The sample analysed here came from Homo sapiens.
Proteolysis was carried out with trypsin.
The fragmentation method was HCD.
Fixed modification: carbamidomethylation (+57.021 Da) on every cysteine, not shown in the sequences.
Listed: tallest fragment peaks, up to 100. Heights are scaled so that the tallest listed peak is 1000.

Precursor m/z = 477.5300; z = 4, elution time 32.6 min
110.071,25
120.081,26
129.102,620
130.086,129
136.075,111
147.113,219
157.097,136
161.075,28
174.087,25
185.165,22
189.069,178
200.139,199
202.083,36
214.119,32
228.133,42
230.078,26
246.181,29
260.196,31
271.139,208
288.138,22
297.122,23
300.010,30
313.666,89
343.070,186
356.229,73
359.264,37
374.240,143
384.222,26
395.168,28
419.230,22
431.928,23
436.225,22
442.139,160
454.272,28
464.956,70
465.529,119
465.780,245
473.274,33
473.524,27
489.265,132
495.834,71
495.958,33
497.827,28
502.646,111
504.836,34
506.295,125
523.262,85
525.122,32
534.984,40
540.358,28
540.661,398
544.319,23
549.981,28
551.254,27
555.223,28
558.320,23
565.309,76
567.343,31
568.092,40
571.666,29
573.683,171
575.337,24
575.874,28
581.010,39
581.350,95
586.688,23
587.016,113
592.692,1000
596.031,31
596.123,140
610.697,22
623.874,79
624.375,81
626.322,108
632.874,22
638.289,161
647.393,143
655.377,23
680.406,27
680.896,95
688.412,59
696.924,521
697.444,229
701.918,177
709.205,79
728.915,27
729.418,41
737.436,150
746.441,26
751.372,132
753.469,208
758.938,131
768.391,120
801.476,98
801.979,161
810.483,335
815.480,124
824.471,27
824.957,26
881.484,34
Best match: MGVNIVKRKLAAHDNLK
Assignment confidence: 99%
Modified residues: none | Mass error: -1.3 ppm | From protein: Fatty acid-binding protein, intestinal (FABP2, P12104) | Residues whose order the peaks leave open: K7-K9
Annotation: 147.113 -> y1 +K; 260.196 -> y2 +L; 374.240 -> y3 +N; 489.265 -> y4 +D; 626.322 -> y5 +H; 313.666 -> y5 2+; 768.391 -> y7 +AA; 881.484 -> y8 +L; 647.393 -> y11 2+ +KRK; 431.928 -> y11 3+; 696.924 -> y12 2+ +V; 464.956 -> y12 3+; 753.469 -> y13 2+ +I; 502.646 -> y13 3+; 810.483 -> y14 2+ +N; 540.661 -> y14 3+; 573.683 -> y15 3+ +V; 592.692 -> y16 3+ +G; 189.069 -> b2 +MG; 288.138 -> b3 +V; 549.981 -> b15 3+; 129.102 -> y1-H2O; 130.086 -> y1-NH3; 356.229 -> y3-H2O; 751.372 -> y7-NH3; 688.412 -> y12-NH3 2+; 801.476 -> y14-H2O 2+; 801.979 -> y14-NH3 2+; 632.874 -> b12-NH3 2+; 161.075 -> a2; 473.274 -> precursor-NH3 4+; 157.097 -> internal GV; 200.139 -> internal NI-CO; 202.083 -> internal DN-CO; 214.119 -> internal VN; 228.133 -> internal NI; 230.078 -> internal DN; 271.139 -> internal GVN; 384.222 -> internal GVNI; 395.168 -> internal AAHD; 110.071 -> imm. H; 473.524 -> precursor-NH3 4+ isotope